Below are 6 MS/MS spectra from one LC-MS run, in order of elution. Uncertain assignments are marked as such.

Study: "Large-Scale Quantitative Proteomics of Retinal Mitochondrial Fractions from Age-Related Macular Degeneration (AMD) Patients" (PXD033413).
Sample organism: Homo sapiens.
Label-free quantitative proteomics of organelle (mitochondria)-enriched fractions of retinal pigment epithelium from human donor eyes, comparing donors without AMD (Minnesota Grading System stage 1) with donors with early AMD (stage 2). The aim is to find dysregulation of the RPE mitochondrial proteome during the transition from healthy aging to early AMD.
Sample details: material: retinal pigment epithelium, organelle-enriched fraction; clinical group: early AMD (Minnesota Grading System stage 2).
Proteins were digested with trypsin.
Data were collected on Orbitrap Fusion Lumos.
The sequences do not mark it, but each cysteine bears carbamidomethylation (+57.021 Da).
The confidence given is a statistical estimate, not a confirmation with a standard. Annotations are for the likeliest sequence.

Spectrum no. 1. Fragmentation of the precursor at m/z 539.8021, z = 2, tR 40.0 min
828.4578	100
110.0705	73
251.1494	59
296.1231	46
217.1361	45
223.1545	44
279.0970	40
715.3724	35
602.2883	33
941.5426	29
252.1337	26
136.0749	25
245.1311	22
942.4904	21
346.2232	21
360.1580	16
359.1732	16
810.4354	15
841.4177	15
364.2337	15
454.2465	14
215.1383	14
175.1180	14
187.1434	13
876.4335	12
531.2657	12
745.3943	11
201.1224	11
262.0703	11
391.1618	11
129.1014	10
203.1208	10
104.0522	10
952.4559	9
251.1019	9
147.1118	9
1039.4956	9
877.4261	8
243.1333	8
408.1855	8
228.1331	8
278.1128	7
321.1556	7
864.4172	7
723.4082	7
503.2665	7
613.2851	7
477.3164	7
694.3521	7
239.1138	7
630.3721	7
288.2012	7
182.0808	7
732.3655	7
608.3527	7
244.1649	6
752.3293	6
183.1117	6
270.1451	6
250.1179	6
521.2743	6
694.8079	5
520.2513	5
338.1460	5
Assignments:
- 175.1180: y1 +R
- 288.2012: y2 +L
- 715.3724: y6
- 828.4578: y7 +L
- 251.1494: b2 +LH
- 364.2337: b3 +L
- 810.4354: y7-H2O
- 346.2232: b3-H2O
- 223.1545: a2
- 110.0705: Imm-H
Assignment: LHLPDNTLR
How sure: toss-up

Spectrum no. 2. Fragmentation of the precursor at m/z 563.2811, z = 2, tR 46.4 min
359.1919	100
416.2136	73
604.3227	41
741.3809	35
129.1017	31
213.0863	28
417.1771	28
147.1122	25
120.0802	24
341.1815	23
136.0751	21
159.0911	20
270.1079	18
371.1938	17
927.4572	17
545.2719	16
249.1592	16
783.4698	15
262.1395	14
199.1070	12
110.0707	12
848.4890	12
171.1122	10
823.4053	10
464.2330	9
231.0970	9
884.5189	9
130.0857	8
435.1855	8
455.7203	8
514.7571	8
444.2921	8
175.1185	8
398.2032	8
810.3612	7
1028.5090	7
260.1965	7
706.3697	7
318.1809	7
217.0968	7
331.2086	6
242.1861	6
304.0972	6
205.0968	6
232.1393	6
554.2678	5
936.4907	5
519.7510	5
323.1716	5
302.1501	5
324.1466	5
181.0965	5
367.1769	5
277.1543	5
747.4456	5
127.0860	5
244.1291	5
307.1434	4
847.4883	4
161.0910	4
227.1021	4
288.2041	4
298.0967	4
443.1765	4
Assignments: no assignments
Assignment: unknown

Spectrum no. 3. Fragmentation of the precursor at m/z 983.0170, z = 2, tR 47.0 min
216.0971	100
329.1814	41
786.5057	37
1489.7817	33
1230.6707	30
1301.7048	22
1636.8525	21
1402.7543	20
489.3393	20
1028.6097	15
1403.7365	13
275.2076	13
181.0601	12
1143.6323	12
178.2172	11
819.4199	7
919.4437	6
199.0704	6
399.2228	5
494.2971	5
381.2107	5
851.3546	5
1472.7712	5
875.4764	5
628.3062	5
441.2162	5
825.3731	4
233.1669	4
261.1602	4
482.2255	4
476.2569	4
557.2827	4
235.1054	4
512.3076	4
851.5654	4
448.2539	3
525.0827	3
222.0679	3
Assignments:
- 1489.7817: y12
- 1636.8525: y13 +F
- 875.4764: y14++ +L
- 216.0971: b2 +NT
- 329.1814: b3 +L
- 1472.7712: y12-NH3
- 199.0704: b2-NH3
- 261.1602: int(LF)
Assignment: NTLFTRILNGQEQRM[+15.9949]K
How sure: toss-up

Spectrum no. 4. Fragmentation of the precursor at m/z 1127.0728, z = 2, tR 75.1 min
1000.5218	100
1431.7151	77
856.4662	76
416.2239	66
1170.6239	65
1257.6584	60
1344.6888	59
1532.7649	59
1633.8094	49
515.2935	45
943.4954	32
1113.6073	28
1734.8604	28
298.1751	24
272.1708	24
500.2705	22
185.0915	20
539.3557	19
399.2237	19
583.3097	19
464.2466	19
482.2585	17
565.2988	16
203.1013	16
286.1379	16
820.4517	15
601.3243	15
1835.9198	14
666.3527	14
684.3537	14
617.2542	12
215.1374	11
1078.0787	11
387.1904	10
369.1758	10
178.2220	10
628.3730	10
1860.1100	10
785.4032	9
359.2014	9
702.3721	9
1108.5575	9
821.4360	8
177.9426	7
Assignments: no assignments
Assignment: no peptide assigned

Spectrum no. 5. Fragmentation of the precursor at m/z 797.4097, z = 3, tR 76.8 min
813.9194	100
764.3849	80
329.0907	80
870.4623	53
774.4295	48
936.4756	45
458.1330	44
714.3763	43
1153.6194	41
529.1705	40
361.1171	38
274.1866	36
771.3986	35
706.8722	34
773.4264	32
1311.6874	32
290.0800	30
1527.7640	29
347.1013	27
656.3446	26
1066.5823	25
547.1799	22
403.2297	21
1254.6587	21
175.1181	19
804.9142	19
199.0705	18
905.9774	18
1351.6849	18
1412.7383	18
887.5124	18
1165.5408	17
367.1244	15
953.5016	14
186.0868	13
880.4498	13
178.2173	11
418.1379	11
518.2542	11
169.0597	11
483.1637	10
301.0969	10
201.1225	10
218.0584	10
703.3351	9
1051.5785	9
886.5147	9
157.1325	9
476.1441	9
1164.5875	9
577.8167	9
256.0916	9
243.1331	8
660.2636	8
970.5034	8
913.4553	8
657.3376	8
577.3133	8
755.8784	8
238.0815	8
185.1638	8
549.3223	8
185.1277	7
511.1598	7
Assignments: no assignments
Assignment: not identified

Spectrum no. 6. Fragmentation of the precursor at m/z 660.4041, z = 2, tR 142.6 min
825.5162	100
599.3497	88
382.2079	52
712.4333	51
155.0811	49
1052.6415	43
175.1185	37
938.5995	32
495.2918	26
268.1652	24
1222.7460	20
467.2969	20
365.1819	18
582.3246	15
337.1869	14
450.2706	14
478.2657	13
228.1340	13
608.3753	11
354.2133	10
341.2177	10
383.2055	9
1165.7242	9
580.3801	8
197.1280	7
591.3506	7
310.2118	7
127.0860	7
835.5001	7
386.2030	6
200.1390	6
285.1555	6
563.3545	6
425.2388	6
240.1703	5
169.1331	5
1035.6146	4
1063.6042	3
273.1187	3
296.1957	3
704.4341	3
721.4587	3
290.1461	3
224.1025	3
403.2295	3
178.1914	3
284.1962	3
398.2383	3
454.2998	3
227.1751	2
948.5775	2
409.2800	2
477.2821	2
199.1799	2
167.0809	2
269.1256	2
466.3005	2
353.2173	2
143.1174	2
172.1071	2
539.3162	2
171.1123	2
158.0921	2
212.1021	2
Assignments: no assignments
Assignment: no confident match